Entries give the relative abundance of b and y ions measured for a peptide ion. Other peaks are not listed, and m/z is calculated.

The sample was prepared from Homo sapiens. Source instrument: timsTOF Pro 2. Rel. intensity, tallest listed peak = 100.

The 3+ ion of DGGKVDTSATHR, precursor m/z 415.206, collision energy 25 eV
312.178	100	y2
413.226	11	y3
484.263	16	y4
571.295	23	y5
572.267	10	b6
672.342	41	y6
673.315	83	b7

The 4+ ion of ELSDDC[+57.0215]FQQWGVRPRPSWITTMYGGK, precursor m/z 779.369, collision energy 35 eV
243.134	100	b2
261.156	41	y3
330.166	9	b3
424.219	9	y4
445.193	48	b4
555.260	24	y5
560.220	59	b5
656.307	41	y6
720.250	17	b6
747.382	64	y13²⁺
757.355	29	y7
870.439	22	y8
903.478	9	y16²⁺
1123.016	11	b18²⁺
1124.576	34	y19²⁺
1335.639	18	y22²⁺

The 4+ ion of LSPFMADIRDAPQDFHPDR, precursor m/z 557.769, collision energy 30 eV
262.632	80	y4²⁺
290.146	41	y2
336.167	86	y5²⁺
387.199	76	y3
524.258	76	y4
671.326	100	y5
733.860	26	y12²⁺
779.372	14	b14²⁺
786.353	14	y6
791.374	26	y13²⁺
826.892	45	y14²⁺
892.413	17	y15²⁺
914.411	57	y7
965.947	48	y16²⁺
1011.464	24	y8
1014.473	55	y17²⁺
1082.501	40	y9

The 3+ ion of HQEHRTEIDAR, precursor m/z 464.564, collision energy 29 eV
246.156	100	y2
266.125	45	b2
302.158	14	y5²⁺
361.183	8	y3
395.167	45	b3
395.191	16	b6²⁺
430.733	33	y7²⁺
459.712	34	b7²⁺
474.267	34	y4
499.262	20	y8²⁺
532.226	30	b4
563.784	55	y9²⁺
573.768	59	b9²⁺
603.310	20	y5
609.286	15	b10²⁺
627.813	57	y10²⁺
704.357	49	y6
789.375	22	b6

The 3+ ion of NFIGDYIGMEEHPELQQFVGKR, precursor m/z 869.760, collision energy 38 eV
262.119	34	b2
360.235	6	y3
375.203	100	b3
547.251	12	b5
601.338	5	y10²⁺
606.372	13	y5
669.867	31	y11²⁺
798.910	23	y13²⁺
823.398	23	b7
862.489	22	y7
864.430	25	y14²⁺
880.420	11	b8
892.941	14	y15²⁺
949.483	6	y16²⁺
975.573	6	y8
1031.015	28	y17²⁺
1088.528	13	y18²⁺
1117.039	29	y19²⁺
1173.581	41	y20²⁺
1201.669	7	y10
1247.115	14	y21²⁺
1269.546	5	b11
1338.728	15	y11

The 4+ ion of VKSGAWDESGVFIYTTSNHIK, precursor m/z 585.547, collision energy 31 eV
397.256	77	y3
437.209	86	b8²⁺
509.235	100	b10²⁺
511.299	74	y4
598.331	30	y5
629.341	60	b6
699.378	69	y6
744.367	50	b7
770.378	81	b14²⁺
798.407	37	y14²⁺
800.426	40	y7
963.489	14	y8
1017.464	71	b10
1076.573	57	y9
1223.642	86	y10
1263.600	51	b12

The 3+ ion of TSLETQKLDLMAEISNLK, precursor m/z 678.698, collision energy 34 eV
461.272	81	y4
508.767	66	b9²⁺
565.309	67	b10²⁺
574.356	86	y5
660.320	16	b6
687.887	48	y12²⁺
703.398	33	y6
774.436	39	y7
866.961	94	y15²⁺
905.476	16	y8
923.503	22	y16²⁺
1016.526	100	b9
1129.610	92	b10
1133.587	56	y10

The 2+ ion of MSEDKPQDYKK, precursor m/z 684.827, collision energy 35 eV
219.080	84	b2
275.208	49	y2
438.271	11	y3
463.149	94	b4
553.298	12	y4
591.244	43	b5
681.357	97	y5
688.297	13	b6
778.409	100	y6
816.356	25	b7
906.504	65	y7
931.383	67	b8
1021.531	54	y8
1094.446	25	b9
1222.541	13	b10